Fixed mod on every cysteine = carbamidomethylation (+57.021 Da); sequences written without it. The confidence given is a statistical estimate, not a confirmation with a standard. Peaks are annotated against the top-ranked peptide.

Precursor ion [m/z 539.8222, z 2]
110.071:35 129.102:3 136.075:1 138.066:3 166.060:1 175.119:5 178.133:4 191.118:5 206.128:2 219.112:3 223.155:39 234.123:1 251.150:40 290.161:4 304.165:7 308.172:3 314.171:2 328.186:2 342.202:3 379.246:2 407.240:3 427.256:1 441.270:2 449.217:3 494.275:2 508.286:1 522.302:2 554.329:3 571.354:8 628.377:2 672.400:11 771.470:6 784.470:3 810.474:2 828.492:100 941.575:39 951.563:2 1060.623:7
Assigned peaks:
175.119 → y1 +R
828.492 → y8
941.575 → y9 +L
251.150 → b2 +HL
810.474 → y8-18
223.155 → a2
110.071 → immonium H
Ranking:
1. HLLGVEAALR - 40%
2. HLGLVEAALR - 30%
3. HLQLGLELR - 10%
Observed mass: 1077.630 Da

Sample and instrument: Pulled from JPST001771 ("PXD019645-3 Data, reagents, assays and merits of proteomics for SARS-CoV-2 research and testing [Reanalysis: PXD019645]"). Conditions of this sample: material: cells. The protease used was trypsin. The mass spectrometer was Orbitrap Fusion Lumos.